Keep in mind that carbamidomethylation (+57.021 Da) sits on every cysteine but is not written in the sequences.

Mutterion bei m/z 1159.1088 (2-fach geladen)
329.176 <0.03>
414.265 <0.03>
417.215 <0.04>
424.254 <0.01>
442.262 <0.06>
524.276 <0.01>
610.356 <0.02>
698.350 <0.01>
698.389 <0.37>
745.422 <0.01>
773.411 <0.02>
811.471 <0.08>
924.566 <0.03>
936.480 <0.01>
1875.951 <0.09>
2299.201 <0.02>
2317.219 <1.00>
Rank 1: TGIGLPAYYNDEVIIPALQNR (0.90)
Modified residues: none
Theoretical neutral mass: 2316.2114 Da
Mass error: -3.6 ppm
Backbone bonds with an ion: 9 of 20
Residues the ladder does not order: T1-G4, P6-A7, N10-V13, P16-L18, Q19-R21
Annotation:
- 329.176: b4
- 414.265: a5
- 417.215: y3
- 424.254: b5-H2O
- 442.262: b5
- 524.276: int(PALQN)
- 610.356: b7
- 698.389: y6
- 745.422: a8
- 773.411: b8
- 811.471: y7
- 924.566: y8
- 936.480: b9
- 1875.951: y16

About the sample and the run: The digestion used trypsin.